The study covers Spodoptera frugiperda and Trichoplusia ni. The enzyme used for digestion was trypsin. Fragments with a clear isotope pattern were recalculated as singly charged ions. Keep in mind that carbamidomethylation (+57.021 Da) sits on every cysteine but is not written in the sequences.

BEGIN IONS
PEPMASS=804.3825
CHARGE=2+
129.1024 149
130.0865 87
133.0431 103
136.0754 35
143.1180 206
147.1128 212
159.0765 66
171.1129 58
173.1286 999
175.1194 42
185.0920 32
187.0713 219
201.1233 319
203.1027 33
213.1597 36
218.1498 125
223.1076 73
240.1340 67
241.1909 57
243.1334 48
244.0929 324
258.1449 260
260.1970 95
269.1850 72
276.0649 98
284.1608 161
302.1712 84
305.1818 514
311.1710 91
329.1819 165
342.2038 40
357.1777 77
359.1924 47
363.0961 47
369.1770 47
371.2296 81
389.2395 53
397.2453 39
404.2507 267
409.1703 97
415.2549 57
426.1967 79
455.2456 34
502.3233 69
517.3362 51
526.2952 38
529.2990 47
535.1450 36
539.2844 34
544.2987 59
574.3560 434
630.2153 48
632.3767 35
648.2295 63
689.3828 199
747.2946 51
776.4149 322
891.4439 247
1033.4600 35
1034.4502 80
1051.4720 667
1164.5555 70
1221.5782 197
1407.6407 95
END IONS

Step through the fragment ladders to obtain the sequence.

With a charge of 2+, the precursor at m/z 804.3825 amounts to 1606.750 Da as a neutral molecule.

y ladder as read from the C-terminus, with water plus a proton (19.018) as the base:
y1 147.1128: +128.0950 = K
y2 218.1498: +71.0370 = A
y3 305.1818: +87.0320 = S
y4 404.2507: +99.0689 = V
y5 517.3362: +113.0855 = L/I
y6 574.3560: +57.0198 = G
y7 689.3828: +115.0268 = maybe D
y8 776.4149: +87.0321 = S
y9 891.4439: +115.0290 = D
y10 1051.4720: +160.0281 = C(+57.02)
y11 1164.5555: +113.0835 = L/I
y12 1221.5782: +57.0227 = G
y? 1407.6407: +186.0625 = a mass that would fit W, or A + D, or E + G
Spacing between the final y ion and MH+: 200.12 = a mass that would fit L/I + S, or T + V

b series | from N-terminus | start H+ (1.007):
b2 201.1233: +200.1160 = a mass that would fit L/I + S, or T + V
b3 258.1449: +57.0216 = G

Given the precursor mass, the b ion at 258.1449 and the y ion at 1221.5782 break bonds that are 129.04 apart: E

Reading, N- to C-terminus: [gap 200.1160]GEGLCDS[gap 115.0268]GLVSAK (unresolved stretches are given as masses). L is written for L/I.

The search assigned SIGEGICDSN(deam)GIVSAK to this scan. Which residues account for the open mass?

200.1160 = SI (calculated 200.116)
115.0268 = N(deam) (calculated 115.027)
The peptide's calculated mass is 1606.751 Da.

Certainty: 0.99
Fragment matches:
147.1128 → y1
218.1498 → y2
305.1818 → y3
404.2507 → y4
517.3362 → y5
574.3560 → y6
689.3828 → y7
776.4149 → y8
891.4439 → y9
1051.4720 → y10
1164.5555 → y11
1221.5782 → y12
1407.6407 → y14
201.1233 → b2
258.1449 → b3
129.1024 → y1-H2O
130.0865 → y1-NH3
1033.4600 → y10-H2O
1034.4502 → y10-NH3
240.1340 → b3-H2O
369.1770 → b4-H2O
426.1967 → b5-H2O
539.2844 → b6-H2O
173.1286 → a2
143.1180 → int(IG-CO)
159.0765 → int(SA)
171.1129 → int(IG)
187.0713 → int(GE)
213.1597 → int(IV)
244.0929 → int(GEG)
276.0649 → int(CD)
357.1777 → int(IGEG)
363.0961 → int(CDS)
371.2296 → int(IVSA)
133.0431 → imm(C(cam))